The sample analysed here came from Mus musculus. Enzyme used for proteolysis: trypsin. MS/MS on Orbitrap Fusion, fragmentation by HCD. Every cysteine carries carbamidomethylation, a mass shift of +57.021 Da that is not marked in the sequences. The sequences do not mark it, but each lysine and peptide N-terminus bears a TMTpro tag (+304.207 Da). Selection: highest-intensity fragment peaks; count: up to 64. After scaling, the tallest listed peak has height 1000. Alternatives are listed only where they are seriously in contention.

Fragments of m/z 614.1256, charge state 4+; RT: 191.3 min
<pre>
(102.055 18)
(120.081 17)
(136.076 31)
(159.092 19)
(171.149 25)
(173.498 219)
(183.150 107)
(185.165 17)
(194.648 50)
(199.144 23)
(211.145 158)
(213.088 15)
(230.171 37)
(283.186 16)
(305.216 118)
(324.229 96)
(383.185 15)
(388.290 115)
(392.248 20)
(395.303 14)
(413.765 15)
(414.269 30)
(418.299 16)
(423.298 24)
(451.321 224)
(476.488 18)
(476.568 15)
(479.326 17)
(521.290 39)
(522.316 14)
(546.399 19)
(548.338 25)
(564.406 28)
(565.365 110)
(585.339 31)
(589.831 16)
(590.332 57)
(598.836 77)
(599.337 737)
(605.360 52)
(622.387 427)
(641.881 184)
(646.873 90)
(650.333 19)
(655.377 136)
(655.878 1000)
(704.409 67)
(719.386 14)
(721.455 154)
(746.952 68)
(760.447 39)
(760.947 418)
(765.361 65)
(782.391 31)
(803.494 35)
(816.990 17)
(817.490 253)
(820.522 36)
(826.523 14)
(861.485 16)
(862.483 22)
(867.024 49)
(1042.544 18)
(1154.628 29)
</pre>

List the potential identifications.
SEEDKIPLLVVGNK
Certainty: 0.99

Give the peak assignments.
immonium E	102.055
int. VV-CO	171.149
int. IP-CO	183.150
int. VV	199.144
int. IP	211.145
y(2)^2	283.186
tag ion	305.216
int. IPL	324.229
b(1)	392.248
int. PLLV	423.298
y(1)	451.321
b(2)	521.290
int. KI	546.399
y(2)-NH3	548.338
y(2)	565.365
b(5)-H2O^2	590.332
b(5)^2	599.337
y(3)-NH3	605.360
y(3)	622.387
b(6)-H2O^2	646.873
b(3)	650.333
b(6)^2	655.878
b(7)^2	704.409
y(4)	721.455
b(8)^2	760.947
b(4)	765.361
y(5)-NH3	803.494
b(9)^2	817.490
y(5)	820.522
b(10)^2	867.024

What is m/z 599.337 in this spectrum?
Peak at m/z 599.337, assigned b(5)^2: the first 5 residues (SEEDK), charge 2+.